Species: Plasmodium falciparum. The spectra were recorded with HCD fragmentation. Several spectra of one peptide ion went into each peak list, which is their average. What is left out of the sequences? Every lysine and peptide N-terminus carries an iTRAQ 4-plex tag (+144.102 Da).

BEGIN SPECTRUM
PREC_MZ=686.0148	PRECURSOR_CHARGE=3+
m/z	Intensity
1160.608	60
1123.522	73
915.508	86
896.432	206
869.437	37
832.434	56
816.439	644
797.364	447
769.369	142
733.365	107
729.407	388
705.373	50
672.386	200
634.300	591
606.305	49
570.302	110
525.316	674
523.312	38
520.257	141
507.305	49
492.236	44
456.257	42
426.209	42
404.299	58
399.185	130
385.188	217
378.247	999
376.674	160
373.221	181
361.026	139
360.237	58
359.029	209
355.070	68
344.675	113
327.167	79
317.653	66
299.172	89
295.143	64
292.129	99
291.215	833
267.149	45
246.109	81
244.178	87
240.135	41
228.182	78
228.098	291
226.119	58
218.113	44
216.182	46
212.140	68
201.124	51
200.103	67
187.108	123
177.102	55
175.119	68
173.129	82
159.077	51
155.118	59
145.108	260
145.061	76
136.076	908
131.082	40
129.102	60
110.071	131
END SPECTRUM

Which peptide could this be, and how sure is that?
VEM[+15.9949]NYVSGTVSGFFSK (high)

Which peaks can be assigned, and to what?
y1 +K (291.22), y2 +S (378.25), y3 +F (525.32), y4 +F (672.39), y5 +G (729.41), y6 +S (816.44), y7 +V (915.51), y10 +SGT (1160.61), b1 +V (244.18), b2 +E (373.22), b3 +M[+15.9949] (520.26), b4 +N (634.30), b5 +Y (797.36), b6 +V (896.43), y2-H2O (360.24), y3-H2O (507.31), b3-CH4SO (456.26), b4-CH4SO (570.30), b5-CH4SO (733.37), b6-CH4SO (832.43), b9-H2O (1123.52), a1 (216.18), a4 (606.31), a5 (769.37), int(GT-CO) (131.08), int(SG) (145.06), int(GT) (159.08), int(TV-CO) (173.13), int(VS) (187.11), int(TV) (201.12), int(SGT-H2O) (228.10), int(SGT) (246.11), int(FF-CO) (267.15), int(SGF) (292.13), int(FF) (295.14), Imm-Y (136.08), cleaved tag (145.11)

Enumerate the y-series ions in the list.
y1, y2, y3, y4, y5, y6, y7 and y10.

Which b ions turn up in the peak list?
b1, b2, b3, b4, b5 and b6.

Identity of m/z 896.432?
That peak, m/z 896.432, is b6: the first 6 residues (VEMNYV), charge 1+.

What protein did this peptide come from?
Plasmepsin I (PMI, Q7KQM4), residues 196 to 211 (other genes whose proteins hold it: 1).